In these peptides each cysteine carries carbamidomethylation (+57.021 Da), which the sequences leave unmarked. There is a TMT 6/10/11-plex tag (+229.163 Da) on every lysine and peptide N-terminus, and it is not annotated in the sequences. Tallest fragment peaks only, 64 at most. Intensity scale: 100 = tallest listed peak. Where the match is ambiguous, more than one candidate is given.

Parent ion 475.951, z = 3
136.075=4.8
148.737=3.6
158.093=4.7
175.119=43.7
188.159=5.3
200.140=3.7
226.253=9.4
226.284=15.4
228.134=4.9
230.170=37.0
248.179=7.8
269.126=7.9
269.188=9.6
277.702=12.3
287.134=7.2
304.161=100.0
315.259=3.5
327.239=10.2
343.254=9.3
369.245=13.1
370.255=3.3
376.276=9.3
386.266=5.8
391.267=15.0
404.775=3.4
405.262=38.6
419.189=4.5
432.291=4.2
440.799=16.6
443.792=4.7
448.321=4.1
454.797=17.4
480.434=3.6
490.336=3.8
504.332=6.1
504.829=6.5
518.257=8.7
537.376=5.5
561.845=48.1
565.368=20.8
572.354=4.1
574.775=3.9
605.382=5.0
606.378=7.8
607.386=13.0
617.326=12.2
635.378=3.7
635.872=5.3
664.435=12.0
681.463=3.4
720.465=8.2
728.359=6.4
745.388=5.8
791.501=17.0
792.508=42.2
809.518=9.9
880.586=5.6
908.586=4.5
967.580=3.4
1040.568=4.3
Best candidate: RPVVQVVDER (99%)
Mods: only the fixed ones | Monoisotopic mass: 1424.8303 Da | Backbone bonds with an ion: 7 of 9 | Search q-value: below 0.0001 | Taxon: Homo sapiens | Measured neutral mass: 1424.831 Da | Order taken from the database: P2-V4
Annotation:
158.093,y1-NH3
175.119,y1
200.140,int(VQ-CO)
228.134,int(VQ)
230.170,tag ion
287.134,y2-NH3
304.161,y2
405.262,b5++
419.189,y3
454.797,b6++
504.332,b7++
504.829,b7++ isotope
518.257,y4
561.845,b8++
565.368,b3-NH3
617.326,y5
664.435,b4-NH3
681.463,b4
728.359,y6-NH3
745.388,y6
791.501,b5-H2O
809.518,b5
908.586,b6
1040.568,y9

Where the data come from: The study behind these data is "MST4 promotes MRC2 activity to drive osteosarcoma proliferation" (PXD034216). The sample was obtained from Homo sapiens. Conditions of this sample: strain: SaOS-2; material: osteosarcoma cells; tmt mix: MST4 overexpression and empty vector control, three replicates each. The sample was digested using trypsin. Fragment spectra were generated by HCD and measured on Orbitrap Fusion.